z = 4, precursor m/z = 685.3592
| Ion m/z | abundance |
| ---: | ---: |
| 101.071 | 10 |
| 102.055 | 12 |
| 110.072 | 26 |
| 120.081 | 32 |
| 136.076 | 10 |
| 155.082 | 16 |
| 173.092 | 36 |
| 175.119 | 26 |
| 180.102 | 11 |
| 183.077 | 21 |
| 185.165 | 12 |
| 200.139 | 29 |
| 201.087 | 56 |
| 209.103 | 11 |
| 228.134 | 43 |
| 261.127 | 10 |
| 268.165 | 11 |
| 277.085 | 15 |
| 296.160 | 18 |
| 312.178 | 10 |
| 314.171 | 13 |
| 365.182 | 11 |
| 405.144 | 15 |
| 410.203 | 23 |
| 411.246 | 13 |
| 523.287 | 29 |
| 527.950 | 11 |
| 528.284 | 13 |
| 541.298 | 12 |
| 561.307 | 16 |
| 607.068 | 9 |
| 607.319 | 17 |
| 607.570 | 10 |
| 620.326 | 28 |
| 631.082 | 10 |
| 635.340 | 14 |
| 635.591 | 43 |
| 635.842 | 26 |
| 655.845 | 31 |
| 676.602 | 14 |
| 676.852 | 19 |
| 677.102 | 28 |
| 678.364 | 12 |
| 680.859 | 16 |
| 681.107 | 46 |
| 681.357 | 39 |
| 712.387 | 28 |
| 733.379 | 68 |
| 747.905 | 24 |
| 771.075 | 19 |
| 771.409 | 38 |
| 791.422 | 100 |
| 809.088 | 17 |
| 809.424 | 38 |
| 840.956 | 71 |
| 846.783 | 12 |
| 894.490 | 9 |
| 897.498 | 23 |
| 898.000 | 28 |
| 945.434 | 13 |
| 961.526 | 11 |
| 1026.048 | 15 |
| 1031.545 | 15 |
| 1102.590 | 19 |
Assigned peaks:
* 175.119 = y(1) +R
* 312.178 = y(2) +H
* 411.246 = y(3) +V
* 894.490 = y(7)
* 1031.545 = y(8) +H
* 1102.590 = y(9) +A
* 620.326 = y(10)²⁺ +H
* 655.845 = y(11)²⁺ +A
* 712.387 = y(12)²⁺ +I
* 747.905 = y(13)²⁺ +A
* 791.422 = y(14)²⁺ +S
* 527.950 = y(14)³⁺
* 840.956 = y(15)²⁺ +V
* 897.498 = y(16)²⁺ +I
* 961.526 = y(17)²⁺ +Q
* 1026.048 = y(18)²⁺ +E
* 733.379 = y(19)³⁺ +M[+15.9949]
* 771.075 = y(20)³⁺ +I
* 809.088 = y(21)³⁺ +N
* 607.068 = y(21)⁴⁺
* 846.783 = y(22)³⁺ +L
* 635.340 = y(22)⁴⁺
* 201.087 = b(2) +EA
* 314.171 = b(3) +L
* 541.298 = b(5) +NI
* 945.434 = b(8) +M[+15.9949]EQ
* 183.077 = b(2)-H2O
* 296.160 = b(3)-H2O
* 410.203 = b(4)-H2O
* 523.287 = b(5)-H2O
* 102.055 = a(1)
* 173.092 = a(2)
* 680.859 = p-H2O⁴⁺
* 681.107 = p-NH3⁴⁺
* 200.139 = LN-CO internal
* 209.103 = AH internal
* 228.134 = LN internal
* 261.127 = IM[+15.9949] internal
* 277.085 = M[+15.9949]E internal
* 405.144 = M[+15.9949]EQ internal
* 101.071 = immonium Q
* 110.072 = immonium H
* 528.284 = y(14)³⁺ 13C
* 607.319 = y(21)⁴⁺ 13C
* 607.570 = y(21)⁴⁺ 13C2
* 681.357 = p-NH3⁴⁺ 13C
* 771.409 = y(20)³⁺ 13C
* 809.424 = y(21)³⁺ 13C
* 898.000 = y(16)²⁺ 13C
Assignment: EALNIM[+15.9949]EQIVSAIAHAHQNQIVHR, probability 99%
Modifications: oxidation on M6 | Formula: C117H192N38O36S | Calculated monoisotopic mass: 2737.4082 Da | Explained intensity: 82% | Bond coverage: 19 of 23 | From protein: Serine/threonine-protein kinase PrkC (prkC, O34507) | Species: Bacillus subtilis | Neutral mass: 2737.408 Da | Order taken from the database: E1-A2, Q18-I21

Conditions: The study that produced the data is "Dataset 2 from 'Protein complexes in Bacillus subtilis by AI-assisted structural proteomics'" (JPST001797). This one is from Bacillus subtilis subsp. subtilis str. 168. In-cell DSSO crosslinking, lysis, insoluble debris fraction, tryptic digestion, SCX enrichment/fractionation then peptide SEC; LC-MS/MS on Q Exactive HF with Ultimate 3000 UHPLC. Sample details: strain: 168; material: cell debris (insoluble fraction); treatment: in-cell crosslinking with DSSO; fraction: SCX 13. Protein digestion was performed with trypsin. The instrument used was Q Exactive HF.